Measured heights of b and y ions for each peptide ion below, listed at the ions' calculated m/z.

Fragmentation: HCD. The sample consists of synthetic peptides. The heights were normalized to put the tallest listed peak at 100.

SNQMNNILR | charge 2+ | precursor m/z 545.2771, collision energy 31
175.119 | 32 "y1"
202.082 | 36 "b2"
288.203 | 35 "y2"
330.141 | 22 "b3"
401.287 | 16 "y3"
444.740 | 3 "y7++"
461.181 | 3 "b4"
515.330 | 26 "y4"
629.373 | 92 "y5"
689.267 | 1 "b6"
760.413 | 100 "y6"
802.351 | 1 "b7"
888.472 | 57 "y7"

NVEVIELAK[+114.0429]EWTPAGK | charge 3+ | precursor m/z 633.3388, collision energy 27
147.113 | 18 "y1"
204.134 | 10 "y2"
214.119 | 60 "b2"
343.161 | 29 "b3"
372.224 | 81 "y4"
442.230 | 9 "b4"
473.272 | 32 "y5"
515.769 | 18 "y8++"
607.830 | 12 "y10++"
672.351 | 18 "y11++"
728.893 | 36 "y12++"
778.428 | 26 "y13++"
788.394 | 42 "y7"
842.949 | 100 "y14++"
892.483 | 18 "y15++"
1030.532 | 32 "y8"
1101.569 | 38 "y9"
1214.653 | 19 "y10"
1343.695 | 15 "y11"

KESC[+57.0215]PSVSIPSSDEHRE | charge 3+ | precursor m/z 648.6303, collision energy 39
148.060 | 3 "y1"
221.114 | 1 "y3++"
258.145 | 7 "b2"
304.162 | 11 "y2"
343.149 | 2 "y5++"
345.150 | 5 "b6++"
345.177 | 2 "b3"
386.665 | 5 "y6++"
430.181 | 10 "y7++"
438.200 | 5 "b8++"
441.220 | 52 "y3"
478.707 | 28 "y8++"
505.208 | 30 "b4"
570.263 | 40 "y4"
602.260 | 2 "b5"
685.290 | 10 "y5"
689.292 | 18 "b6"
772.322 | 31 "y6"
788.361 | 15 "b7"
859.354 | 58 "y7"
875.393 | 17 "b8"
908.394 | 1 "y16++"
956.407 | 100 "y8"
988.477 | 3 "b9"
1069.491 | 2 "y9"
1156.523 | 5 "y10"

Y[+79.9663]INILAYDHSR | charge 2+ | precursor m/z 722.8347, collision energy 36
175.119 | 31 "y1"
262.151 | 9 "y2"
357.121 | 45 "b2"
374.672 | 1 "y6++"
399.210 | 70 "y3"
431.214 | 4 "y7++"
471.164 | 34 "b3"
514.237 | 14 "y4"
544.778 | 2 "y9++"
584.248 | 37 "b4"
677.300 | 33 "y5"
697.332 | 3 "b5"
748.337 | 81 "y6"
861.421 | 100 "y7"
974.505 | 22 "y8"
1088.548 | 30 "y9"

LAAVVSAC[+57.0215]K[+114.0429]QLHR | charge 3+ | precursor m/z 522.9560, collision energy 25
175.119 | 2 "y1"
185.128 | 22 "b2"
256.166 | 9 "b3"
312.178 | 2 "y2"
355.234 | 4 "b4"
478.248 | 1 "y6++"
513.767 | 5 "y7++"
553.320 | 1 "y4"
557.283 | 16 "y8++"
606.817 | 40 "y9++"
656.351 | 22 "y10++"
691.870 | 100 "y11++"
727.388 | 41 "y12++"
955.489 | 1 "y6"
1113.558 | 2 "y8"

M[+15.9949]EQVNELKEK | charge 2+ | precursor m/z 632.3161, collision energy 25
147.113 | 49 "y1"
276.155 | 76 "y2"
277.085 | 100 "b2"
404.250 | 62 "y3"
405.144 | 100 "b3"
494.277 | 43 "y8++"
504.212 | 56 "b4"
517.334 | 44 "y4"
558.798 | 13 "y9++"
559.263 | 16 "b9++"
618.255 | 11 "b5"
646.377 | 21 "y5"
747.298 | 21 "b6"
760.420 | 80 "y6"
859.488 | 60 "y7"
860.382 | 12 "b7"
987.547 | 64 "y8"
1116.589 | 11 "y9"
1117.519 | 24 "b9"

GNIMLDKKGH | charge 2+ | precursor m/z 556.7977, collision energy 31
156.077 | 62 "y1"
172.072 | 74 "b2"
213.098 | 20 "y2"
285.156 | 75 "b3"
341.193 | 19 "y3"
414.723 | 41 "y7++"
416.196 | 17 "b4"
469.288 | 30 "y4"
471.265 | 40 "y8++"
584.315 | 43 "y5"
697.399 | 91 "y6"
828.440 | 100 "y7"
941.524 | 14 "y8"